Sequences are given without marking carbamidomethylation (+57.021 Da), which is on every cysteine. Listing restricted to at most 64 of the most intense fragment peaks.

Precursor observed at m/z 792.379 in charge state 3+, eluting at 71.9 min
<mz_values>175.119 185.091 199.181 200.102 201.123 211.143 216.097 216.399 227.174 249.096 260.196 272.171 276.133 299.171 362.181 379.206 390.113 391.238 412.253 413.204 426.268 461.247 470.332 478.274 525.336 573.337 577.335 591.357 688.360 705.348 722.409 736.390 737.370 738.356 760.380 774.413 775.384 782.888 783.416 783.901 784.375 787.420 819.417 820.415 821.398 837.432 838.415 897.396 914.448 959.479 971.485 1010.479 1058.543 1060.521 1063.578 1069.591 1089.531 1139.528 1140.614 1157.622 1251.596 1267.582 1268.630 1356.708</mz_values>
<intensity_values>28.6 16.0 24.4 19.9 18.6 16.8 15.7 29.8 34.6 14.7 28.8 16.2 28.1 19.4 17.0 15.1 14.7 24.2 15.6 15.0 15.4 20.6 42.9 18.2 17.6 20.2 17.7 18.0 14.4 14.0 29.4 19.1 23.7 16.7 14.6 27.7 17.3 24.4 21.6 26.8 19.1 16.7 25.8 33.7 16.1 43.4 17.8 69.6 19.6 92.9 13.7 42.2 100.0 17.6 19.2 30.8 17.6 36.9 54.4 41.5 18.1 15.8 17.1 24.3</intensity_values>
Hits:
1) QHLVLMDPSSQELCCSVMLK (prob. 99%)
Calculated monoisotopic mass: 2374.1153 Da
Bonds covered: 13 of 19
Observed mass: 2374.115 Da
Order not fixed by the main ion series: Q1-L3, P8-S10, S16-V17, L19-K20
Labelled peaks: 249.096 (b2-17); 260.196 (y2); 362.181 (b3-17); 379.206 (b3); 391.238 (y3); 461.247 (b4-17); 478.274 (b4); 577.335 (y5); 591.357 (b5); 722.409 (b6); 737.370 (y6); 819.417 (b7-18); 820.415 (b7-17); 837.432 (b7); 897.396 (y7); 1010.479 (y8); 1139.528 (y9); 1267.582 (y10)
Looks chimeric with: ILAQVVGDVDTSLPR/2 at m/z 791.94, with 175.119 (y1); 227.174 (b2); 272.171 (y2); 426.268 (b4); 525.336 (b5); 573.337 (y5); 688.360 (y6); 959.479 (y9); 1058.543 (y10); 1356.708 (y13)

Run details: Derived from Mus musculus. Conditions of this sample: strain: C57BL/6; material: jejunum enterocytes. The peptides result from digestion with trypsin. Fragmentation: HCD.